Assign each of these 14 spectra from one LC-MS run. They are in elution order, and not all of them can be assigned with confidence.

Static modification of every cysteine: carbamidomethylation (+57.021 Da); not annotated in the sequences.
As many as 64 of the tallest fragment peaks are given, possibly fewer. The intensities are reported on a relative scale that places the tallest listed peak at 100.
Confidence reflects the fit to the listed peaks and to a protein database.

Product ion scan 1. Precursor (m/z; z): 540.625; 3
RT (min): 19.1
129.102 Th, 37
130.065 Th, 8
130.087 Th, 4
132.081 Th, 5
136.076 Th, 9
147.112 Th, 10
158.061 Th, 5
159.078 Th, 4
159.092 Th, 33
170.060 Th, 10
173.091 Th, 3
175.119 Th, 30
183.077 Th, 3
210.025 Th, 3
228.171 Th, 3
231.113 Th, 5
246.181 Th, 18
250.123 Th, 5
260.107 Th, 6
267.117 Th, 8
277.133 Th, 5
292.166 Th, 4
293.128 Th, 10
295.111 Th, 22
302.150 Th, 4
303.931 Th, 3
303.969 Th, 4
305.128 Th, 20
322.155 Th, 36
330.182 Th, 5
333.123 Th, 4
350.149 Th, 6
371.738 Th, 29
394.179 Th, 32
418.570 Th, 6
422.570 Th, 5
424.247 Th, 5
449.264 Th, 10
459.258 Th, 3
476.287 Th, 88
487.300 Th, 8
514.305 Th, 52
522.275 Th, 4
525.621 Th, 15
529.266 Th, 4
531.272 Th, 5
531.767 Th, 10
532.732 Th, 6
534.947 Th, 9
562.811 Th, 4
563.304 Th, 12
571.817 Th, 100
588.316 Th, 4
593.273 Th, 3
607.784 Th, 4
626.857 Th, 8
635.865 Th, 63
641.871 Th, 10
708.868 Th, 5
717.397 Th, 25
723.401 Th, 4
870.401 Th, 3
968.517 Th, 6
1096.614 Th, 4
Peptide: WYKN[+0.9840]GVEVRPSKR (0.99)
Ions assigned: 136.076 imm(Y); 159.092 imm(W); 175.119 y1; 231.113 b3-NH3^2+; 292.166 internal-YK; 322.155 a2; 350.149 b2; 371.738 y6^2+; 424.247 y11^3+; 487.300 y4; 514.305 y9^2+; 534.947 prec-NH3^3+; 562.811 y10-H2O^2+; 563.304 y10-NH3^2+; 571.817 y10^2+; 593.273 b4; 626.857 y11-H2O^2+; 635.865 y11^2+; 717.397 y12^2+

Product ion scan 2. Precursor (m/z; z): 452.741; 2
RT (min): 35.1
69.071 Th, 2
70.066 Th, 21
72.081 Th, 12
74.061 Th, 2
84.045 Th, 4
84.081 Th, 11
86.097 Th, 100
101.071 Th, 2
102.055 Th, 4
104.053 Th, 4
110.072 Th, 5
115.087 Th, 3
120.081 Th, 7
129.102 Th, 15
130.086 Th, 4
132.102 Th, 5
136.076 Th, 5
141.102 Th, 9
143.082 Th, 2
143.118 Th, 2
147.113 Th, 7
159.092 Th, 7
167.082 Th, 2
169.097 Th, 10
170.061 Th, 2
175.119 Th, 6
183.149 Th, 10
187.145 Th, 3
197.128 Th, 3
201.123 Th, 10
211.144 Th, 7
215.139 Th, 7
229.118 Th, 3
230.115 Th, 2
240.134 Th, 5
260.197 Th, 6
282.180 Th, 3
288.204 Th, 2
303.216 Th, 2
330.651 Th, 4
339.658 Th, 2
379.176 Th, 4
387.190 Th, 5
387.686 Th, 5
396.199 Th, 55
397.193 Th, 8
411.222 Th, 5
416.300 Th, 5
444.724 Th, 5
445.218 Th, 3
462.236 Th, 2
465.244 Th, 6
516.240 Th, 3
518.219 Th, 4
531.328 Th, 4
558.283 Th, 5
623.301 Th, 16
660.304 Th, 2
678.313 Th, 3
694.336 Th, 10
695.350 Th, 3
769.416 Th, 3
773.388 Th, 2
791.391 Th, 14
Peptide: LPAPDEKI and a sodium ion in place of a proton (+21.982 Da), position not fixed by the fragments (0.90)
Ions assigned: 70.066 imm(P); 84.045 imm(E-H2O); 84.081 imm(K-NH3); 86.097 imm(L/I); 102.055 imm(E); 132.102 y1; 141.102 internal-PA-CO; 169.097 internal-PA; 183.149 a2; 211.144 b2; 260.197 y2; 282.180 b3; 387.190 b7^2+; 387.686 y7-NH3^2+; 396.199 y7^2+; 516.240 b5; 623.301 y5; 694.336 y6; 791.391 y7

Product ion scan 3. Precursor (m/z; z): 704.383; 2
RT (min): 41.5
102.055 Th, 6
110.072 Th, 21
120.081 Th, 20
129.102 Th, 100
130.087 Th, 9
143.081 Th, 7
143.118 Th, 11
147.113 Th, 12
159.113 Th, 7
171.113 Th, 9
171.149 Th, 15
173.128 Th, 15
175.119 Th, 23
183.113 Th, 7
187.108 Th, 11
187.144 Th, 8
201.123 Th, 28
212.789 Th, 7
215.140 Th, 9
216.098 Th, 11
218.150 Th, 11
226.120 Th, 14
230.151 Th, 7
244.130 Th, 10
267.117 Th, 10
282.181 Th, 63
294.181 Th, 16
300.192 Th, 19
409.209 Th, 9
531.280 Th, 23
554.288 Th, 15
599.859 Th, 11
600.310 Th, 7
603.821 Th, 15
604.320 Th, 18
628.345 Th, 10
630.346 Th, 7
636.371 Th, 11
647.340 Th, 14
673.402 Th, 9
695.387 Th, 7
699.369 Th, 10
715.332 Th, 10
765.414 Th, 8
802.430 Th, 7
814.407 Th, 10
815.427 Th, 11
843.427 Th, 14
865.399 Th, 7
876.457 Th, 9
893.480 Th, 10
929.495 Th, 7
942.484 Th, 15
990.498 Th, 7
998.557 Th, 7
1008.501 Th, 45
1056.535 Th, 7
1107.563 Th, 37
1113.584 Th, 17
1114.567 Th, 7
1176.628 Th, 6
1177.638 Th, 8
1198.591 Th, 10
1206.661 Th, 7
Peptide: TKFTIN[+0.9840]GLPTDAK as its M+1 isotope (0.40); alternatively TKFTINGLPTDAK as its M+2 isotope (0.25)
Deamidation and a 13C precursor both add about 1 Da.
Ions assigned (top candidate): 120.081 imm(F); 129.102 y1-H2O; 130.087 y1-NH3; 147.113 y1; 201.123 y2-NH3; 218.150 y2; 230.151 b2; 531.280 y5; 929.495 y9

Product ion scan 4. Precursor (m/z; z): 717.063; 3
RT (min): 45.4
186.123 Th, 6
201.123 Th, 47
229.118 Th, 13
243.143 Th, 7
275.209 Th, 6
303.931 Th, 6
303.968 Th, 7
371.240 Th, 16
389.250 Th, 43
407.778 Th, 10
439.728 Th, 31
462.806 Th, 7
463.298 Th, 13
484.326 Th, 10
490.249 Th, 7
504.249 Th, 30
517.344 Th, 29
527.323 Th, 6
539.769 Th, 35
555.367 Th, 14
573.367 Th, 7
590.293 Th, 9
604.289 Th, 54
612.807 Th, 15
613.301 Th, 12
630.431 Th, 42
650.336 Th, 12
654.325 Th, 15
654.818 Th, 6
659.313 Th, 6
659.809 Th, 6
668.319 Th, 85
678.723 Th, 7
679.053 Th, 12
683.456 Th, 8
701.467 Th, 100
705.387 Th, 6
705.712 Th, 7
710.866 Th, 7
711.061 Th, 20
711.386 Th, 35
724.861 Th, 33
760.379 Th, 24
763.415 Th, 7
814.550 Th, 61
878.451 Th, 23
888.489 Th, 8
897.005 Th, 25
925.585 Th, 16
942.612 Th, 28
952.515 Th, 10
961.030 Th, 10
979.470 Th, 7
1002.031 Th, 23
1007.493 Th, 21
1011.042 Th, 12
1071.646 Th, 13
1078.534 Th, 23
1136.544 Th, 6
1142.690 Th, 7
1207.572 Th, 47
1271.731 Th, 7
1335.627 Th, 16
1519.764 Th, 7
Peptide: not identified

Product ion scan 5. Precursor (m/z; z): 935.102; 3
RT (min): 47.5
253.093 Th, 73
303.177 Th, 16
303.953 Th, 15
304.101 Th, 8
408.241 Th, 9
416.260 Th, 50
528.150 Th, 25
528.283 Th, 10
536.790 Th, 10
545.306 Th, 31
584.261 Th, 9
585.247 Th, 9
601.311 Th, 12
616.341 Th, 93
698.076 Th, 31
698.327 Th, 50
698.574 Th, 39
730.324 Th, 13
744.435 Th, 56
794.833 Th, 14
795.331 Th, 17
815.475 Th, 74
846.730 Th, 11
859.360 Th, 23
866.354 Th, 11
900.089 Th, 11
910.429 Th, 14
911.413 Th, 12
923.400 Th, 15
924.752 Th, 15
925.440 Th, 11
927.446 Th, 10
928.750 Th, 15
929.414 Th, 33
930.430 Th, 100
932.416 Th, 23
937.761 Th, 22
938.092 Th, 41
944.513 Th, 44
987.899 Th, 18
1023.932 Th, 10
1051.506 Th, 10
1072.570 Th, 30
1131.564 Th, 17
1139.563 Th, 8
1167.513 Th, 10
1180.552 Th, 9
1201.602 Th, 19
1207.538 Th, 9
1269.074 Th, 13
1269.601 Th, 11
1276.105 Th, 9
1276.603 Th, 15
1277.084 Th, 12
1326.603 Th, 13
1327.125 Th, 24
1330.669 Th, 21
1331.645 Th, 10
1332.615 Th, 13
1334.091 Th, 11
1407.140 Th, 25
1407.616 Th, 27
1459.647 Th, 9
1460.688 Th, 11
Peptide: HDCDLLREQYEE[+14.0157]EQEAKAELQR (0.45); alternatively HDCDLLREQYE[+14.0157]EEQEAKAELQR (0.25); alternatively HDCDLLREQYEEE[+14.0157]QEAKAELQR (0.15)
Same sequence; the site is what is uncertain.
Ions assigned (top candidate): 253.093 b2; 303.177 y2; 408.241 y7^2+; 416.260 y3; 528.150 b4; 528.283 y4-NH3; 536.790 y9^2+; 545.306 y4; 584.261 b9^2+; 601.311 y10^2+; 616.341 y5; 730.324 b11^2+; 744.435 y6; 815.475 y7; 866.354 b13^2+; 910.429 b7; 929.414 prec-NH3^3+; 944.513 y8; 1072.570 y9; 1167.513 b9; 1201.602 y10; 1276.105 y20^2+; 1276.603 y20^2+ M+1

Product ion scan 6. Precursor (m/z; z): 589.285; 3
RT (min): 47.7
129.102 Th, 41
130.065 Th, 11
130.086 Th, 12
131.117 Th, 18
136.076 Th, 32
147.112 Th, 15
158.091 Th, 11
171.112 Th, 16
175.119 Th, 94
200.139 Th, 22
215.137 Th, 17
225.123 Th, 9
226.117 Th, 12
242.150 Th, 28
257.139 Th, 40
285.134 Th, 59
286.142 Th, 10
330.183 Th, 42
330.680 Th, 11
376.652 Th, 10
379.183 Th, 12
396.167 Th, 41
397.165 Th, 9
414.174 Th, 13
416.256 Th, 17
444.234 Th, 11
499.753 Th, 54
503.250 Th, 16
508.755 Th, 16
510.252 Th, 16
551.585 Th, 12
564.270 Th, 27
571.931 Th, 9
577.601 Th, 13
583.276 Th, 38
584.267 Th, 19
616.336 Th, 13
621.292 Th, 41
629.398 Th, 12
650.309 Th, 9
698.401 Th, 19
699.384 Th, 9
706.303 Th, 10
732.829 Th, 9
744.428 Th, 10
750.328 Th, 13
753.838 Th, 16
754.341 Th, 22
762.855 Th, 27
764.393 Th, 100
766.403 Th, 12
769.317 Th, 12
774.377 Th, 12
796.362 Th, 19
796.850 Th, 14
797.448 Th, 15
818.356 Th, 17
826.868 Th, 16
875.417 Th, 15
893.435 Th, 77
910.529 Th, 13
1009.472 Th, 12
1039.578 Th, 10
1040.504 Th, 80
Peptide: IQLVEEELDRAQER, carrying a calcium ion in place of two protons (+37.947 Da) at an undetermined site (0.90)
Ions assigned: 158.091 y1-NH3; 175.119 y1; 225.123 b2-NH3; 242.150 b2; 330.183 y5^2+; 379.183 y6-NH3^2+; 444.234 y7^2+; 499.753 y8-H2O^2+; 503.250 y4; 508.755 y8^2+; 551.585 y13^3+; 564.270 y9-H2O^2+; 583.276 prec-H2O^3+; 621.292 b5; 706.303 y11^2+; 750.328 b6; 753.838 y12-H2O^2+; 754.341 y12-NH3^2+; 762.855 y12^2+; 774.377 y6; 796.362 b13^2+; 818.356 y13-NH3^2+; 826.868 y13^2+

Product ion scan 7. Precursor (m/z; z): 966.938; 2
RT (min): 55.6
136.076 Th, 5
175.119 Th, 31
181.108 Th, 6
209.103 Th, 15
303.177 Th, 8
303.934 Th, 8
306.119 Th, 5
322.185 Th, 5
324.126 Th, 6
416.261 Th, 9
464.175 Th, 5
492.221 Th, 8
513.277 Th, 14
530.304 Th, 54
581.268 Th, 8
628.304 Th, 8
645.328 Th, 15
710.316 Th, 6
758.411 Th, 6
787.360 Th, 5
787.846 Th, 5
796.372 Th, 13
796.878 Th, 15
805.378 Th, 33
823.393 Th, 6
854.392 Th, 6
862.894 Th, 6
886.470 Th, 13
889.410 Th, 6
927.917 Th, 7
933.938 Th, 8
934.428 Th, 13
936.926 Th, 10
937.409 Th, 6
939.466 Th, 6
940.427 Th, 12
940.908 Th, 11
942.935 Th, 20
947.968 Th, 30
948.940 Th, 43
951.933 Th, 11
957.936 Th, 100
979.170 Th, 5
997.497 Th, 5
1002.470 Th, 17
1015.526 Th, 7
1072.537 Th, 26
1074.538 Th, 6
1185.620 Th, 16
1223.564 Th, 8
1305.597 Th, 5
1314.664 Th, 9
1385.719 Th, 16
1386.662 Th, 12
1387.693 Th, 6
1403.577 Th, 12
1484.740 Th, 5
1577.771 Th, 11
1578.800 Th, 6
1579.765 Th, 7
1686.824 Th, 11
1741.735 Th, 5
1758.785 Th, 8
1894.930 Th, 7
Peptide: no reliable match

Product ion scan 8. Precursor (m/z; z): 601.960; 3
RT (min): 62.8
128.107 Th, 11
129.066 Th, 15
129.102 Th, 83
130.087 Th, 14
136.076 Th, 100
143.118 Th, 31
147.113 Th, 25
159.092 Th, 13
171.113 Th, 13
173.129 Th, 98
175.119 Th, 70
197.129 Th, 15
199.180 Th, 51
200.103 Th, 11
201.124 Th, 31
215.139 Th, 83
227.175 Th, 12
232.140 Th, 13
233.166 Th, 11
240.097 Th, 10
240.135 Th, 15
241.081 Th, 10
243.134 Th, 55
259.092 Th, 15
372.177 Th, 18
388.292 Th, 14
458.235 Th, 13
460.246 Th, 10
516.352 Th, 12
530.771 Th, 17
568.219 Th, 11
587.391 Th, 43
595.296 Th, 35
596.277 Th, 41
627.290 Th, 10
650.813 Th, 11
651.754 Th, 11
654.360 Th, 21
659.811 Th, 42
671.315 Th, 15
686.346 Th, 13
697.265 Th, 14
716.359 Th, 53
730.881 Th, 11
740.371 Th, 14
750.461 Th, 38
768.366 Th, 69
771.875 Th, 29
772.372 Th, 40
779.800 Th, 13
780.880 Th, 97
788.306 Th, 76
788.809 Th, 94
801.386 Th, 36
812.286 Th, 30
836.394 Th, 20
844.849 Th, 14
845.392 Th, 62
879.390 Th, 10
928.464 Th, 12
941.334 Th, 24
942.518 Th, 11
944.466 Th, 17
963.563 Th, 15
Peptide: SIDDLEDELYAQKLK with an aluminium ion in place of three protons (+23.958 Da) (unlocalised) (0.90); alternatively IEELEEEIEAERASR as its M+1 isotope (0.05)
Different peptides fit this precursor.
Ions assigned (top candidate): 129.102 y1-H2O; 130.087 y1-NH3; 136.076 imm(Y); 147.113 y1; 173.129 a2; 201.124 b2; 388.292 y3; 516.352 y4; 568.219 b5; 587.391 y5; 596.277 prec-NH3^3+; 697.265 b6; 750.461 y6; 812.286 b7; 941.334 b8

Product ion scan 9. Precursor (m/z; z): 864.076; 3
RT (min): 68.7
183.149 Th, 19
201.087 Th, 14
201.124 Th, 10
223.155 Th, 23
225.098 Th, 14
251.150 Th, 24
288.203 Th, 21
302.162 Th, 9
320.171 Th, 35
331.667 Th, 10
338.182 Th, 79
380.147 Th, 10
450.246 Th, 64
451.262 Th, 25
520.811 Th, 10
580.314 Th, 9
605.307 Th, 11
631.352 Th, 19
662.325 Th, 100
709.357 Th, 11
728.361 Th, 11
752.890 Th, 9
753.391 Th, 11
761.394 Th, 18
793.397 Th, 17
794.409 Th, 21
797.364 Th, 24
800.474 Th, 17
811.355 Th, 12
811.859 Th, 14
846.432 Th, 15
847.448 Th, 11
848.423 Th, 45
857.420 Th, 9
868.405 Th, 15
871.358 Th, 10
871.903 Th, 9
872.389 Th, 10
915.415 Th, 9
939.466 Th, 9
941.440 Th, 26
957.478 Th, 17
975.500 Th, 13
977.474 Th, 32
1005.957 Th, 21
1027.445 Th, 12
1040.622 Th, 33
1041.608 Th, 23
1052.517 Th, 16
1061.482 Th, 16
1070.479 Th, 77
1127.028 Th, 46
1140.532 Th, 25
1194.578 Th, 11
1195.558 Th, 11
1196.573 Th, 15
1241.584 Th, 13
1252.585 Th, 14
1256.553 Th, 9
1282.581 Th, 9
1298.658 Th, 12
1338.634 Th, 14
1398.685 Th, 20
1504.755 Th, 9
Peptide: unassigned

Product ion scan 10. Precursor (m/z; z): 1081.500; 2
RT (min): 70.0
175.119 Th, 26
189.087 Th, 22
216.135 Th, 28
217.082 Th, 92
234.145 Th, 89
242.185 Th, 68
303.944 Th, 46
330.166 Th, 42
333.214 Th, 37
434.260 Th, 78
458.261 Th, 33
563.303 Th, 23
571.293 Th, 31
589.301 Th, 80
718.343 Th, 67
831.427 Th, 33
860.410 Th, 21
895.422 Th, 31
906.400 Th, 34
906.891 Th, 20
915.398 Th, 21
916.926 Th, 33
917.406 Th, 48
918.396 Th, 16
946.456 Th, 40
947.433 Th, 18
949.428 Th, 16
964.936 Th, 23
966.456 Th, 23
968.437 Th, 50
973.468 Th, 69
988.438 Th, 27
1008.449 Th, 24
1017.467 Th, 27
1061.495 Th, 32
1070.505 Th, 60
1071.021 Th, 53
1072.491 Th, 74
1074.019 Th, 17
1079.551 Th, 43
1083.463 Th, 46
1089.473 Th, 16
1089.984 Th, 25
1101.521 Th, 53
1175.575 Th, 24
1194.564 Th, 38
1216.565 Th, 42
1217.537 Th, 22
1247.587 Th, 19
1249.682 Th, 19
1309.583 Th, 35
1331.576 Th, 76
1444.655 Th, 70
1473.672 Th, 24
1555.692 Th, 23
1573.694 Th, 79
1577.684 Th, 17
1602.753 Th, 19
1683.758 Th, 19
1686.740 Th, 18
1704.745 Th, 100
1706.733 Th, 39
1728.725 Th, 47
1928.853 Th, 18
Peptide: SELKMEIDDLASNMETVSK and a sodium ion in place of a proton (+21.982 Da), position not fixed by the fragments (0.90)
Ions assigned: 189.087 a2; 216.135 y2-H2O; 217.082 b2; 234.145 y2; 242.185 internal-LK; 330.166 b3; 333.214 y3; 434.260 y4; 458.261 b4; 563.303 y5; 571.293 b5-H2O; 589.301 b5; 718.343 b6; 831.427 b7; 895.422 y8; 906.400 b16-H2O^2+; 906.891 b16-NH3^2+; 915.398 b16^2+; 916.926 y16^2+; 949.428 y9-NH3; 964.936 b17^2+; 966.456 y9; 968.437 b8; 973.468 y17^2+; 1008.449 b18^2+; 1072.491 prec-H2O^2+; 1083.463 b9; 1194.564 y11; 1331.576 y12; 1444.655 y13; 1555.692 y14-H2O; 1573.694 y14; 1686.740 y15-H2O; 1704.745 y15; 1928.853 b17

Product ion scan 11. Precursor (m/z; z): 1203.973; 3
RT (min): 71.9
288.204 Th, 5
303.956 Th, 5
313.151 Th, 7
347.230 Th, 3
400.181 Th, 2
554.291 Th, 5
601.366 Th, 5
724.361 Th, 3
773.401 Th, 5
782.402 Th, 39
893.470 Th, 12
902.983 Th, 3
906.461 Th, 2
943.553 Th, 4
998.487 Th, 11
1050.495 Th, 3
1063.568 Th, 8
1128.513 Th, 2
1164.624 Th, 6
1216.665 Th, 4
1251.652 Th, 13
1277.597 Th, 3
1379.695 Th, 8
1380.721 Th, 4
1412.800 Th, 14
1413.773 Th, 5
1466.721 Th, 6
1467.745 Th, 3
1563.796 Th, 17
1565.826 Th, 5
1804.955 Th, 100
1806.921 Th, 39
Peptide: SLSPIIGKDVLTSTYGATAETLSTSTTTHVTKTVK as its M+1 isotope (0.35)
Ions assigned: 347.230 y3; 902.983 b18^2+; 1412.800 b14; 1467.745 b29^2+; 1804.955 b18

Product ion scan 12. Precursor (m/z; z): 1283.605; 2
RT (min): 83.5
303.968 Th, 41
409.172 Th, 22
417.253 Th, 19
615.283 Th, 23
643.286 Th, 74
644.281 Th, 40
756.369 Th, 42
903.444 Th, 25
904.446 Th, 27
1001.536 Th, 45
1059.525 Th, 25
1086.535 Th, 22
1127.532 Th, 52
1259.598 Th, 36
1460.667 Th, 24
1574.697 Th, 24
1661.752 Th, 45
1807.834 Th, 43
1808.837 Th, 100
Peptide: LAPNSCLPATSRQMM[+15.9949]ELSQEER as its M+2 isotope (0.30); alternatively LAPNSCLPATSRQM[+15.9949]MELSQEER as its M+2 isotope (0.25)
Same sequence; the site is what is uncertain.
Ions assigned (top candidate): 643.286 b6; 756.369 b7; 1808.837 y15

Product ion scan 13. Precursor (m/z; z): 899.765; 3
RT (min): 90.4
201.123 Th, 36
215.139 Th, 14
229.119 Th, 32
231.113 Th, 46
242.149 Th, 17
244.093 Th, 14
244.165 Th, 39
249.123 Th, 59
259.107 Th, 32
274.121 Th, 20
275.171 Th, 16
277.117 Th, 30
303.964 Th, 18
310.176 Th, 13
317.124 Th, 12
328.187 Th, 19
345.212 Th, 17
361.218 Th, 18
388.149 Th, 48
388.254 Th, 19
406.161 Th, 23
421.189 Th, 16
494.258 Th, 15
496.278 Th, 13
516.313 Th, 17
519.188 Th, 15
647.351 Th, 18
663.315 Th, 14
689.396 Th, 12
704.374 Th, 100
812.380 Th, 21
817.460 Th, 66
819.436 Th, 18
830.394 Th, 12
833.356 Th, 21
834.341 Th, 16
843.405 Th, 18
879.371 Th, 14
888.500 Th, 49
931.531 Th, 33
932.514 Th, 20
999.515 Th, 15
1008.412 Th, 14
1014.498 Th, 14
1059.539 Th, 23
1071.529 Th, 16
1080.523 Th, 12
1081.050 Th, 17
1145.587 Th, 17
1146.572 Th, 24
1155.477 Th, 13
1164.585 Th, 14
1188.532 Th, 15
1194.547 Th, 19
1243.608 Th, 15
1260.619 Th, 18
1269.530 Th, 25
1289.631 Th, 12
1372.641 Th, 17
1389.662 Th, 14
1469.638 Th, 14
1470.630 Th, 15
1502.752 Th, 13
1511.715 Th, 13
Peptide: EFEMSN[+0.9840]LQSKIEDEQALGMQLQK (0.50); alternatively EFEMSNLQ[+0.9840]SKIEDEQALGMQLQK (0.40); alternatively EFEMSNLQSKIEDEQALGMQLQK as its M+1 isotope (0.05)
Ions assigned (top candidate): 201.123 internal-N[+0.9840]L-CO; 229.119 internal-N[+0.9840]L; 242.149 internal-LQ; 249.123 a2; 259.107 b2-H2O; 275.171 y2; 277.117 b2; 388.149 b3-H2O; 388.254 y3; 406.161 b3; 516.313 y4; 519.188 b4-H2O; 647.351 y5; 704.374 y6; 817.460 y7; 834.341 b7-H2O; 888.500 y8; 999.515 y9-NH3; 1081.050 y19^2+; 1145.587 y10; 1146.572 y20^2+; 1243.608 y11-NH3; 1260.619 y11; 1372.641 y12-NH3; 1389.662 y12; 1502.752 y13

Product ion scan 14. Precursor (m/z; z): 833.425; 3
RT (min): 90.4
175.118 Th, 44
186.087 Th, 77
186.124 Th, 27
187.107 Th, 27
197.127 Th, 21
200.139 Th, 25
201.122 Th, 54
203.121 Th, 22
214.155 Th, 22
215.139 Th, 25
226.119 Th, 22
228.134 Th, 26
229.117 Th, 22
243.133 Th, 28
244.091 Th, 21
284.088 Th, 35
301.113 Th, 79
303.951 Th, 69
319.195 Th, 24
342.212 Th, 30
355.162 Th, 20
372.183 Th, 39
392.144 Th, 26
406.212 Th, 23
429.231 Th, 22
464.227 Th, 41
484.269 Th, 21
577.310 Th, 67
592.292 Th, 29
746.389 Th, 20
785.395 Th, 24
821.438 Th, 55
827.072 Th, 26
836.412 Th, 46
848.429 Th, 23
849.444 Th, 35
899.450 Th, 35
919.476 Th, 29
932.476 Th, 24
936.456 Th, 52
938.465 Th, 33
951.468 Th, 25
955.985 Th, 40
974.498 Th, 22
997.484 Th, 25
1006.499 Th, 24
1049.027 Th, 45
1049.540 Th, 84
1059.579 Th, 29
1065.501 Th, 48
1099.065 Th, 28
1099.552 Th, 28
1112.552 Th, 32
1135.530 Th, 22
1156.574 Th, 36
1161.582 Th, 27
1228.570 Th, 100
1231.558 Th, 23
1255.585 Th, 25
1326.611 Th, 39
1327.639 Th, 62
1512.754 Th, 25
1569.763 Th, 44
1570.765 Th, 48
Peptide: GQDVSVLEVGGKVYEDMILAMSR as its M+2 isotope (0.99)
Ions assigned: 175.118 y1; 186.087 b2; 186.124 internal-GK; 187.107 internal-VS; 201.122 internal-EV-CO; 215.139 internal-LE-CO; 229.117 internal-EV; 243.133 internal-LE; 244.091 internal-QD; 284.088 b3-NH3; 301.113 b3; 342.212 internal-VGGK; 429.231 internal-SVLE; 464.227 y4; 577.310 y5; 785.395 y14^2+; 821.438 y7; 827.072 prec-NH3^3+; 899.450 y16^2+; 936.456 y8; 951.468 b18-H2O^2+; 955.985 y17^2+; 1049.027 y19^2+; 1065.501 y9; 1161.582 b22^2+; 1228.570 y10; 1327.639 y11; 1512.754 y13; 1569.763 y14; 1570.765 y14 M+1

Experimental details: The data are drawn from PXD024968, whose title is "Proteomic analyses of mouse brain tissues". This one is from Mus musculus. Cleavage enzyme: trypsin. Run on Q Exactive HF, fragmented with HCD.